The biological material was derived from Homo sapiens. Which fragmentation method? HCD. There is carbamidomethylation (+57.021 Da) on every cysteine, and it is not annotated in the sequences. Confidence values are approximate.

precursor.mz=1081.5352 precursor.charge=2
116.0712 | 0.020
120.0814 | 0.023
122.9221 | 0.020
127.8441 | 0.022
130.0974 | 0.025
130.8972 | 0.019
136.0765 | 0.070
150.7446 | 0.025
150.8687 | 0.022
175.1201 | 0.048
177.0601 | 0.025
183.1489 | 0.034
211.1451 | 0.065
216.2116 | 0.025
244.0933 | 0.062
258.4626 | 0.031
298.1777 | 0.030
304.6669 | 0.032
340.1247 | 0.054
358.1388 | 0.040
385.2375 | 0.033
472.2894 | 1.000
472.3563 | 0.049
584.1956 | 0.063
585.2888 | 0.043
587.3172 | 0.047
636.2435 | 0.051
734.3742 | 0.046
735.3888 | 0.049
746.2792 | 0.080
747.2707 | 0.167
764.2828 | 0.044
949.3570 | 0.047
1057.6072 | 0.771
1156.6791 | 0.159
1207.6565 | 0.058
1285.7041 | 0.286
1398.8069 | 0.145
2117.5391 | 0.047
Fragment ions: 175.1201 [y1]; 472.2894 [y4]; 587.3172 [y5]; 734.3742 [y6]; 1057.6072 [y9]; 1156.6791 [y10]; 1285.7041 [y11]; 1398.8069 [y12]; 244.0933 [b2]; 358.1388 [b3]; 764.2828 [b6]; 340.1247 [b3-H2O]; 584.1956 [b5-NH3]; 746.2792 [b6-H2O]; 747.2707 [b6-NH3]; 183.1489 [int. PL-CO]; 211.1451 [int. PL]; 298.1777 [int. PVT]; 120.0814 [immonium F]; 136.0765 [immonium Y]
Peptide: ENNENYIEVPLIFDPVTR, probability 90%
Mods: none
Molecular formula: C97H148N24O32
Calculated monoisotopic mass: 2161.0691 Da
Cleavages seen: 10 of 17
Protein: Interleukin-1 receptor type 2 (IL1R2, P27930)
Residues: 300-317
Species: Homo sapiens
Precursor neutral mass: 2161.056 Da
Order not shown by the fragments: E1-N2, E4-Y6, P10-I12, P15-T17